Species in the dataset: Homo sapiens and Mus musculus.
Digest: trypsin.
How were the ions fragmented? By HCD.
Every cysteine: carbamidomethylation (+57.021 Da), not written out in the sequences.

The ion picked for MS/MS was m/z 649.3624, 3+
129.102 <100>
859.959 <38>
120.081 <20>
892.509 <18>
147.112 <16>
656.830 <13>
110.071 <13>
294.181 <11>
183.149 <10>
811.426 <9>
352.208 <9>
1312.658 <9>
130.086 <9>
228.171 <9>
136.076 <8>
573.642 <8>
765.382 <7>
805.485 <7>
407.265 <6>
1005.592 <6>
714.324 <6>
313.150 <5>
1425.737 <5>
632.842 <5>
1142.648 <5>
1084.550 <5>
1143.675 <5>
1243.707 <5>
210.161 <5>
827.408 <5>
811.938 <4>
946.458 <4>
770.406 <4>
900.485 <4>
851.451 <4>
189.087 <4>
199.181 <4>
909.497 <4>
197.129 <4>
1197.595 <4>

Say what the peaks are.
y1: 147.112
y2: 294.181
y3: 407.265
y7: 805.485
y8: 892.509
y9: 1005.592
y10: 1142.648
y11: 1243.707
y14²⁺: 811.426
y15²⁺: 859.959
y15³⁺: 573.642
y16²⁺: 909.497
b2: 228.171
b14²⁺: 770.406
b16²⁺: 900.485
y1-H2O: 129.102
y1-NH3: 130.086
y15-NH3²⁺: 851.451
b2-H2O: 210.161
int. VP: 197.129
int. PSQ: 313.150
int. PSQYTH: 714.324
immonium H: 110.071
immonium F: 120.081
immonium Y: 136.076

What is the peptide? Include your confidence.
1. KVPSQYTHLSGLLDIFK [0.99]